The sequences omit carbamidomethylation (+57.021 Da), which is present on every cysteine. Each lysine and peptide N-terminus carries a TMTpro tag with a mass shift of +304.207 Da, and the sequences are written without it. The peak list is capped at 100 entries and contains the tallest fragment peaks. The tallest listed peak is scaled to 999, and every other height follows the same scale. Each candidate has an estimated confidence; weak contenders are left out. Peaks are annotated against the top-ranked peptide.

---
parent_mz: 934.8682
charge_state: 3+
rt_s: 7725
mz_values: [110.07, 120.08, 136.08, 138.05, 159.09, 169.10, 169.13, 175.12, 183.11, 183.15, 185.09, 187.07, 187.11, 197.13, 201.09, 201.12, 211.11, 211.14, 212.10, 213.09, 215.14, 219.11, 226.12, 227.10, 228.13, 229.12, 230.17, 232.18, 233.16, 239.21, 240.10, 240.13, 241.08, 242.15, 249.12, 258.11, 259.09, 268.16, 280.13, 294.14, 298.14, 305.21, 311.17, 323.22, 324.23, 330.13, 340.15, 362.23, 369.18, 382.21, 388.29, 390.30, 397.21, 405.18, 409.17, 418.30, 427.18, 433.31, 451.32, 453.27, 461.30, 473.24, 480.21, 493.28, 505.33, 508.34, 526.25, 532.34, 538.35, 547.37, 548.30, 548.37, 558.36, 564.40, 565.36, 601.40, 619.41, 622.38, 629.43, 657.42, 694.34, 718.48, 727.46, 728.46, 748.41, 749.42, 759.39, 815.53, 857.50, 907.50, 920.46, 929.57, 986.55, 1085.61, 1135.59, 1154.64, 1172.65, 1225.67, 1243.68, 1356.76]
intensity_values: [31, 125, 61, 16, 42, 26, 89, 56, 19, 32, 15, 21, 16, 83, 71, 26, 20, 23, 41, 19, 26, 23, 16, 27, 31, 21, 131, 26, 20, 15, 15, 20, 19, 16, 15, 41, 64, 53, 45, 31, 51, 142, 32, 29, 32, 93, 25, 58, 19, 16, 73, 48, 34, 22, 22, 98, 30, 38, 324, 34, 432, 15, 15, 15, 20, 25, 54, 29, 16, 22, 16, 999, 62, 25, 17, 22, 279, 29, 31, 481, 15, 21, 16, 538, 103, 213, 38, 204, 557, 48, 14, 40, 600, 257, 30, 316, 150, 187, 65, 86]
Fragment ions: y1+ +K at 451.32 | y2+ +P at 548.37 | y3+ +A at 619.41 | y4+ +V at 718.48 | y5+ +P at 815.53 | y6+ +N at 929.57 | b1+ +G at 362.23 | b2+ +V at 461.30 | b3+ +P at 558.36 | b4+ +V at 657.42 | b5+ +A at 728.46 | b6+ +E at 857.50 | b7+ +E at 986.55 | b8+ +V at 1085.61 | b9+ +S at 1172.65 | b10+ +A at 1243.68 | b11+ +L at 1356.76 | y3-H2O+ at 601.40 | b9-H2O+ at 1154.64 | b10-H2O+ at 1225.67 | a2+ at 433.31 | a4+ at 629.43 | AP internal at 169.10 | VP-CO internal at 169.13 | GE internal at 187.07 | VS internal at 187.11 | VP internal at 197.13 | AE internal at 201.09 | EV-CO internal at 201.12 | EV-H2O internal at 211.11 | NP internal at 212.10 | FA internal at 219.11 | LN internal at 228.13 | EV internal at 229.12 | AGE-H2O internal at 240.10 | EE-H2O internal at 241.08 | AGE internal at 258.11 | EE internal at 259.09 | PVA internal at 268.16 | NPV internal at 311.17 | AEE internal at 330.13 | NPVA internal at 382.21 | PVAE internal at 397.21 | FAGE internal at 405.18 | PVAEE internal at 526.25 | immonium F at 120.08 | tag ion at 305.21
ID: GVPVAEEVSALFAGELNPVAPK [firm, 99%]
Backbone bonds with an ion: 17 of 21; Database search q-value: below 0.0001; Species: Mus musculus; Stretches of unproven order: F12-L16

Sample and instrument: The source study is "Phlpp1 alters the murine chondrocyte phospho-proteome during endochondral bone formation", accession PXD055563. Source organism: Mus musculus. The sample: material: chondrocytes; extract: total protein (unenriched); fraction: 09. Protein digestion was performed with trypsin. Spectra from Orbitrap Fusion Lumos.